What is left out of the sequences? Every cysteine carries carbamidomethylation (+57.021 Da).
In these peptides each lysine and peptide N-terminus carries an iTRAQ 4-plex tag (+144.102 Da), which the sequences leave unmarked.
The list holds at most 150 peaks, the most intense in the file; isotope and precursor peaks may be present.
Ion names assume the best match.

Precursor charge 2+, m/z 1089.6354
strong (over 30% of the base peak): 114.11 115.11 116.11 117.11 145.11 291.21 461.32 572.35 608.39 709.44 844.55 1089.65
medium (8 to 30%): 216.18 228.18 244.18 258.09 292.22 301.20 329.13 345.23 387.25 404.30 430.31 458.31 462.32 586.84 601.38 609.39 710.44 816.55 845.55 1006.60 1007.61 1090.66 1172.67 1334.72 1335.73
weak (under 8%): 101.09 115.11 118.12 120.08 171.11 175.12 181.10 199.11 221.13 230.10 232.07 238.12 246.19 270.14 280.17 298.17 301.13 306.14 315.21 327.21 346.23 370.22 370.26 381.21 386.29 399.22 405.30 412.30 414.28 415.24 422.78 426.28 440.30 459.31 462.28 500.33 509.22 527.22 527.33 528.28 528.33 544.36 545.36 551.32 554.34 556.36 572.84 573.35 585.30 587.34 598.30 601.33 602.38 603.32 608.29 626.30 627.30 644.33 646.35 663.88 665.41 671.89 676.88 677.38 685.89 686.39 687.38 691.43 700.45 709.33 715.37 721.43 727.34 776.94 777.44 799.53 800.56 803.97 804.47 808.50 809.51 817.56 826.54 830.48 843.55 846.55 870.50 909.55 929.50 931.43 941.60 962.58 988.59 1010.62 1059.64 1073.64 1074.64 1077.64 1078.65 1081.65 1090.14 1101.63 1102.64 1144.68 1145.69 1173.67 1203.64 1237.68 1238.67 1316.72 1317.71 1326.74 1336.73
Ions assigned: reporter (114.11), reporter (115.11), reporter (115.11), reporter (116.11), reporter (117.11), reporter M+1 (118.12), imm(F) (120.08), tag ion (145.11), int. GI (171.11), int. PT-H2O (181.10), int. PT (199.11), a1 (216.18), int. PC-CO (230.10), int. CA (232.07), b1 (244.18), int. PC (258.09), int. APT (270.14), int. PTV-H2O (280.17), y1 (291.21), y1 M+1 (292.22), int. PTV (298.17), int. TFG (306.14), b2-H2O (327.21), int. PCA (329.13), b2 (345.23), b2 M+1 (346.23), int. KP (370.26), y2-H2O (386.29), int. NK (387.25), int. PTVT (399.22), y2 (404.30), y2 M+1 (405.30), a3 (430.31), b3-H2O (440.30), b3 (458.31), b3 M+1 (459.31), y3 (461.32), y3 M+1 (462.32), int. LNK (500.33), int. PCAPT (527.22), a4 (544.36), a4 M+1 (545.36), b4-H2O (554.34), b4 (572.35), b4 M+1 (573.35), b8^2 (586.84), b8^2 M+1 (587.34), int. KPCA (601.33), int. TLNK (601.38), int. TLNK M+1 (602.38), int. PTVTFG (603.32), y4 (608.39), y4 M+1 (609.39), int. PCAPTV (626.30), int. PCAPTV M+1 (627.30), int. NKPC (644.33), b10-H2O^2 (676.88), b10-H2O^2 M+1 (677.38), b10^2 (685.89), b10^2 M+1 (686.39), y5-H2O (691.43), y5 (709.44), y5 M+1 (710.44), b12-H2O^2 (776.94), b12-H2O^2 M+1 (777.44), y12^2 (803.97), y12^2 M+1 (804.47), y6 (808.50), y6 M+1 (809.51), a5 (816.55), a5 M+1 (817.56), b5-H2O (826.54), b5 (844.55), b5 M+1 (845.55), b5 M+2 (846.55), y7 (909.55), b6 (941.60), y8-H2O (988.59), y8 (1006.60), y8 M+1 (1007.61), a7 (1073.64), a7 M+1 (1074.64), y9 (1077.64), y9 M+1 (1078.65), b7 (1101.63), b7 M+1 (1102.64), a8 (1144.68), a8 M+1 (1145.69), b8 (1172.67), b8 M+1 (1173.67), y10 (1237.68), y11-H2O (1316.72), y11-H2O M+1 (1317.71), y11 (1334.72), y11 M+1 (1335.73), y11 M+2 (1336.73)
Rank 1: VTLNKPCAPTVTFGIK
ID confidence: near certain, 99%
Formula: C91[13C]9H168N23[15N]3O25S
Theoretical neutral mass: 2177.2608 Da
Matched intensity: 82%
Bonds covered: 15 of 15
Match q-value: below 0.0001
Protein match: Ciliary microtubule associated protein 1A (Cimap1a, Q920N1)
Location: 226-241
Residues the ladder does not order: none

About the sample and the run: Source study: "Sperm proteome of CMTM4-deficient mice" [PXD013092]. Sampled organism(s): Mus musculus. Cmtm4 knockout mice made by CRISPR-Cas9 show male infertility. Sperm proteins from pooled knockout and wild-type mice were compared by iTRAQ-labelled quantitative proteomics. Recorded for this sample: material: sperm; itraq mix: Cmtm4 knockout and wild type. Digested with trypsin. The mass spectrometer used for acquisition was Q Exactive.